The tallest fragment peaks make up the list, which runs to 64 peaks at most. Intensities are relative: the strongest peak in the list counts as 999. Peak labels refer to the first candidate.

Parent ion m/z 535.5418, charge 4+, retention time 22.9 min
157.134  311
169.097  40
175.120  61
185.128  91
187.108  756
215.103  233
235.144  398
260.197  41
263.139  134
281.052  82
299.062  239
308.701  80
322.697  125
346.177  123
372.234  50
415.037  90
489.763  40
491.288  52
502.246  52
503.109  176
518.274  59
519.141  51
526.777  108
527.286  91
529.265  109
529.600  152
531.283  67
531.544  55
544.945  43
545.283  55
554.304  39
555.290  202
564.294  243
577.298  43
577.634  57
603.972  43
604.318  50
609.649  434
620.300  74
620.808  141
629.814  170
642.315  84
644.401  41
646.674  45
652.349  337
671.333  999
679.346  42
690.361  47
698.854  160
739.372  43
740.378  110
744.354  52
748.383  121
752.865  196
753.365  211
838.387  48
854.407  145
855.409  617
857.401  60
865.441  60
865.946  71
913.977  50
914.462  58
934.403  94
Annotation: 175.120 [y1+], 934.403 [y8+], 642.315 [y11++], 698.854 [y12++], 748.383 [y13++], 544.945 [y14+++], 865.441 [y15++], 577.298 [y15+++], 913.977 [y16++], 609.649 [y16+++], 652.349 [y17+++], 185.128 [b2+], 644.401 [b6+], 322.697 [b6++], 372.234 [b7++], 739.372 [y13-H2O++], 157.134 [a2+], 531.283 [precursor-NH3++++], 545.283 [y14+++ iso1], 577.634 [y15+++ iso1], 865.946 [y15++ iso1]
Ranked matches:
1. ALKPPHVILVHGEQNEMAR (0.99)
Modifications: none
Formula: C94H155N29O26S
Precursor mass error: -1.8 ppm
Source protein: Cleavage and polyadenylation specificity factor subunit 3 (Cpsf3, Q9QXK7)
Location: 408-426
Residues the ladder does not order: A1-L2, L9-H11, G12-A18

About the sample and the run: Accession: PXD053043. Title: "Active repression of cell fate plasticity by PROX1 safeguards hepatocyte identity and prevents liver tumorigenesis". Organism(s): Mus musculus. The sample: strain: C57BL/6N; extract: nuclear lysate immunoprecipitation. Enzymatic digestion was performed using trypsin. Which instrument and fragmentation? Orbitrap Exploris 480 and HCD.